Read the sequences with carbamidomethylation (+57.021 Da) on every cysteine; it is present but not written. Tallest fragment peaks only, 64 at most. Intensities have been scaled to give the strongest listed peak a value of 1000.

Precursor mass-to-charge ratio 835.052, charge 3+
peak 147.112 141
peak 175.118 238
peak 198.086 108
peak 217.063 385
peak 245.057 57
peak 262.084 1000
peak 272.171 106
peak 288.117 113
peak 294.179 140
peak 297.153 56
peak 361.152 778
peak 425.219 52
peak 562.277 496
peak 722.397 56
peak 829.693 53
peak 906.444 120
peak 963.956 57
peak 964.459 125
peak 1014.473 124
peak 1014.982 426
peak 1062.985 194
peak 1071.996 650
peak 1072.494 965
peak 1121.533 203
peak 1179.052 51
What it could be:
1. M[Oxidation]NVDTDTQYAFTRPVADHMFK	fairly high, 90%
Molecular formula: C109H163N29O35S2 | Matched intensity: 79% | Backbone bonds with an ion: 9 of 20 | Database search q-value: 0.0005 | Measured neutral mass: 2502.134 Da | Stretches of unproven order: M1-N2, T7-D17
Interpreted peaks: 147.11 [y1]; 198.09 [b2-CH4SO]; 245.06 [b2-NH3]; 262.08 [b2]; 294.18 [y2]; 297.15 [b3-CH4SO]; 361.15 [b3]; 425.22 [y3]; 562.28 [y4]; 906.44 [y15++]; 963.96 [y16++]; 964.46 [y16++ iso1]; 1014.47 [y17++]; 1062.99 [y18-H2O++]; 1072.00 [y18++]; 1072.49 [y18++ iso1]; 1121.53 [y19++]

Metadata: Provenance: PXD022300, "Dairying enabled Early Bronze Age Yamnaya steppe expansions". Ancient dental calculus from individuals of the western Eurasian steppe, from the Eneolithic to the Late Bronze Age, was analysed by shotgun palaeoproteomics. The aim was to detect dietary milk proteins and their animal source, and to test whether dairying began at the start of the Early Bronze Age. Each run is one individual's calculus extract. Recorded for this sample: organism: Homo sapiens; material: dental calculus (ancient). The sample was digested using trypsin. Analysis was carried out on Q Exactive HF.